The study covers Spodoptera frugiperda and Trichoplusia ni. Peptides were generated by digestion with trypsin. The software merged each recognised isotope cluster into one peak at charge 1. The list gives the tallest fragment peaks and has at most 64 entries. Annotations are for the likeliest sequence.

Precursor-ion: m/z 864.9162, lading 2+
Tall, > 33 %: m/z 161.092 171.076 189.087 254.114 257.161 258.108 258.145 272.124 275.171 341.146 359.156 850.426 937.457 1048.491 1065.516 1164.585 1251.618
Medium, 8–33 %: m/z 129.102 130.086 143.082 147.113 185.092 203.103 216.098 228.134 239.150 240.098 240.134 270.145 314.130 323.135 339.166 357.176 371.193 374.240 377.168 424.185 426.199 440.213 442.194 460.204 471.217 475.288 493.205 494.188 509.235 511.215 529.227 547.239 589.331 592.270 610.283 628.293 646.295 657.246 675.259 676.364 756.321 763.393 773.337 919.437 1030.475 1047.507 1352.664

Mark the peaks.
y(1) +K (147.113); y(2) +Q (275.171); y(3) +V (374.240); y(4) +T (475.288); y(5) +N (589.331); y(6) +S (676.364); y(7) +S (763.393); y(8) +S (850.426); y(9) +S (937.457); y(10) +Q (1065.516); y(11) +V (1164.585); y(12) +S (1251.618); y(13) +T (1352.664); b(2) +TS (189.087); b(4) +ST (377.168); y(1)-H2O (129.102); y(1)-NH3 (130.086); y(2)-H2O (257.161); y(2)-NH3 (258.145); y(10)-H2O (1047.507); y(10)-NH3 (1048.491); b(2)-H2O (171.076); b(3)-H2O (258.108); b(4)-H2O (359.156); b(5)-H2O (460.204); b(6)-H2O (547.239); a(2) (161.092); int(TT-H2O) (185.092); int(TT) (203.103); int(QS) (216.098); int(VQ) (228.134)

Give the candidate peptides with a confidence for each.
TSSTTSVQSSSSNTVQK
How sure: 0.99

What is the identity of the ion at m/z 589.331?
m/z 589.331 is identified as y(5), representing the last 5 residues (NTVQK), charge 1+.

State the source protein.
Titin isoform X2 (LOC118265809, A0A9R0EWM4, Spodoptera frugiperda), residues 29 to 45; number of other genes with the same peptide: 1.

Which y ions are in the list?
y1, y2, y3, y4, y5, y6, y7, y8, y9, y10, y11, y12 and y13.

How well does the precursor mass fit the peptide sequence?
Calculation gives m/z 864.9160, hence an error of +0.3 ppm.